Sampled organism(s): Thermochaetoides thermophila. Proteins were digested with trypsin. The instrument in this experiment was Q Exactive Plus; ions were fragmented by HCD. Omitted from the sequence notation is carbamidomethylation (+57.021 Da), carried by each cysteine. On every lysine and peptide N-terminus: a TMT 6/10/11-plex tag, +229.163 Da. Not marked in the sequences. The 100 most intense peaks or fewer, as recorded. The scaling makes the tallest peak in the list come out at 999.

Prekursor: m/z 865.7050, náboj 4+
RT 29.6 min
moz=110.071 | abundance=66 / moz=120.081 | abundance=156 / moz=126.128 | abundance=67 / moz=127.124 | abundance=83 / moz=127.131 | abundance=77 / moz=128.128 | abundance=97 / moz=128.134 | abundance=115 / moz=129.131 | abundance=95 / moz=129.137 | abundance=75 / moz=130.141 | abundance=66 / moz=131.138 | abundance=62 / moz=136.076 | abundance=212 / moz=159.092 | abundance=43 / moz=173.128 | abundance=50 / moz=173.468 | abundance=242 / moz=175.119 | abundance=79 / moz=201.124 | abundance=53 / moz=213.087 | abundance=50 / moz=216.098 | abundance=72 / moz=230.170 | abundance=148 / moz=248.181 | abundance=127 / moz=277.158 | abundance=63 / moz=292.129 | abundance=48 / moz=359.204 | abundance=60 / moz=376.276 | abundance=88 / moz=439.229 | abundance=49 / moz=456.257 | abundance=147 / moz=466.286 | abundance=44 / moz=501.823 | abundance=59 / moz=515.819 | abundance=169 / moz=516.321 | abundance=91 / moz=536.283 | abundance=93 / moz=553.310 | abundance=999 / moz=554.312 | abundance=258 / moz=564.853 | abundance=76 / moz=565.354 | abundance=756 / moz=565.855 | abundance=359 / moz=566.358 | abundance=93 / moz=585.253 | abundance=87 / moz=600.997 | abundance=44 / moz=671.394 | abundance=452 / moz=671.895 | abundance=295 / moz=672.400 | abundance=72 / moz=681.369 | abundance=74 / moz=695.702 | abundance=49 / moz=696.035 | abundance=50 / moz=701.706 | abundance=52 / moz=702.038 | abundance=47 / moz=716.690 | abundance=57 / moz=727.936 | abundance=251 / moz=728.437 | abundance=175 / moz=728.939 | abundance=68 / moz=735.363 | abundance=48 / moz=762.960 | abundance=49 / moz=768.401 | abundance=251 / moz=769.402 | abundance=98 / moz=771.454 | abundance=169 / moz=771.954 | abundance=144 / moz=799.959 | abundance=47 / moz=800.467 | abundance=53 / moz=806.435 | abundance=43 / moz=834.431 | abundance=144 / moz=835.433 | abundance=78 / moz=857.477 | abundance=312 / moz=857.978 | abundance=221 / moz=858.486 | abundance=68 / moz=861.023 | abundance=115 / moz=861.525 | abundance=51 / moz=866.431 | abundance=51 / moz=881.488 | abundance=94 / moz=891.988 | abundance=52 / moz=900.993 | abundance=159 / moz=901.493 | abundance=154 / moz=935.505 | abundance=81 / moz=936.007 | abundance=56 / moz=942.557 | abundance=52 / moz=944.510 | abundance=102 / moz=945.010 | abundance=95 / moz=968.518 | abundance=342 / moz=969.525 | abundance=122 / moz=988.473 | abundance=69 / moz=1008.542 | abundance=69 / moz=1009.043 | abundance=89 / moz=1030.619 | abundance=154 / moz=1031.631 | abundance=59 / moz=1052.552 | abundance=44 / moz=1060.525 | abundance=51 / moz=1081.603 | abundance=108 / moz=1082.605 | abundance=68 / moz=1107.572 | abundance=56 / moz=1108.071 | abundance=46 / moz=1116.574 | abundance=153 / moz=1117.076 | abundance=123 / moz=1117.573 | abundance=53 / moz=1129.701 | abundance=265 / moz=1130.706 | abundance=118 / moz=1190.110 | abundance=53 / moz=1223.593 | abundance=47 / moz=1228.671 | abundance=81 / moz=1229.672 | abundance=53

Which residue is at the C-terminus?
It is arginine (R).

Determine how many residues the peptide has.
Peptide length = 29 residues.

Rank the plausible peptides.
KTGEGVVPDLSGDSSQSEFISISQPPPSR
Conf.: secure, 99%

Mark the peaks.
ion	m/z
imm(F)	120.081
tag reporter	126.128
tag reporter	127.124
tag reporter	127.131
tag reporter	128.128
tag reporter	128.134
tag reporter	129.131
tag reporter	129.137
tag reporter	130.141
tag reporter	131.138
internal LS-CO	173.128
y1	175.119
internal LS	201.124
internal PD	213.087
internal SQ	216.098
intact tag	230.170
y5^2	277.158
y3	359.204
y4-NH3	439.229
y4	456.257
b5^2	466.286
b6^2	515.819
b6^2+i	516.321
y5-NH3	536.283
y5	553.310
y5+i	554.312
b7^2	565.354
b7^2+i	565.855
b7^2+2i	566.358
internal PDLSGD	585.253
b9^2	671.394
b9^2+i	671.895
b9^2+2i	672.400
y6	681.369
b10^2	727.936
b10^2+i	728.437
b10^2+2i	728.939
y7	768.401
y7+i	769.402
b11^2	771.454
b11^2+i	771.954
b12^2	799.959
b12^2+i	800.467
b13^2	857.477
b13^2+i	857.978
b13^2+2i	858.486
y8	881.488
b14-H2O^2	891.988
b14^2	900.993
b14^2+i	901.493
b15-H2O^2	935.505
b15-H2O^2+i	936.007
b15^2	944.510
b15^2+i	945.010
y9	968.518
y9+i	969.525
b16^2	1008.542
b16^2+i	1009.043
y10	1081.603
y10+i	1082.605
b18-H2O^2	1107.572
b18-H2O^2+i	1108.071
b18^2	1116.574
b18^2+i	1117.076
b18^2+2i	1117.573
b7	1129.701
b7+i	1130.706
b19^2	1190.110
y11	1228.671
y11+i	1229.672

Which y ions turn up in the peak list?
y1, y3, y4, y5, y6, y7, y8, y9, y10 and y11.

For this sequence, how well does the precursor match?
Calculated m/z: 865.7056; error: -0.7 ppm.

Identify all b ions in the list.
b5, b6, b7, b9, b10, b11, b12, b13, b14, b15, b16, b18 and b19.

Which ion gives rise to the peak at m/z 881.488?
Ion y8 is the peak at m/z 881.488: the last 8 residues (ISQPPPSR), charge 1+.